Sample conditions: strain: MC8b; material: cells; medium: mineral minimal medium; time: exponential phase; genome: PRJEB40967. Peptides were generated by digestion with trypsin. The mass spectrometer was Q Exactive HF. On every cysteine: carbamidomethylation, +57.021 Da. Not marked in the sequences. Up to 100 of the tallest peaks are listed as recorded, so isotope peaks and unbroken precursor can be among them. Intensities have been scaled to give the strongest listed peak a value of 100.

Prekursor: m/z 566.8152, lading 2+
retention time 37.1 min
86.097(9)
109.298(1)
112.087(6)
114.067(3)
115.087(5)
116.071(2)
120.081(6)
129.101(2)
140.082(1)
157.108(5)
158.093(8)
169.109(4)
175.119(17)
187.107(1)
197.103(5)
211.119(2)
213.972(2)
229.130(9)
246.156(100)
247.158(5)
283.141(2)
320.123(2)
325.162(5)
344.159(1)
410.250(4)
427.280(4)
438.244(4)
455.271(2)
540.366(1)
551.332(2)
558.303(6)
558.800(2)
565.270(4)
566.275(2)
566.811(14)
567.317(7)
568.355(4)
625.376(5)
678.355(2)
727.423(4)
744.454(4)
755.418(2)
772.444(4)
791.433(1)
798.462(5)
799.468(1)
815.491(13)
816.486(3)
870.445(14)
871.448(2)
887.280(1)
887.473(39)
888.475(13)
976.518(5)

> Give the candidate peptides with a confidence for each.
* RGQILGFDAR (secure, 99%)

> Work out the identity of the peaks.
86.10: imm L/I, 112.09: imm R-17, 120.08: imm F, 157.11: y1-18, 158.09: y1-17, 175.12: y1, 197.10: b2-17, 229.13: y2-17, 246.16: y2, 247.16: y2 isotope, 283.14: y5^2+, 320.12: int. GFD, 325.16: b3-17, 344.16: y3-17, 438.24: b4-17, 455.27: b4, 551.33: b5-17, 558.30: parent-17^2+, 558.80: parent-17^2+ isotope, 566.81: parent^2+, 567.32: parent^2+ isotope, 625.38: b6, 678.36: y6, 744.45: a7, 755.42: b7-17, 772.44: b7, 791.43: y7, 870.45: b8-17, 871.45: b8-17 isotope, 887.47: b8, 888.48: b8 isotope, 976.52: y9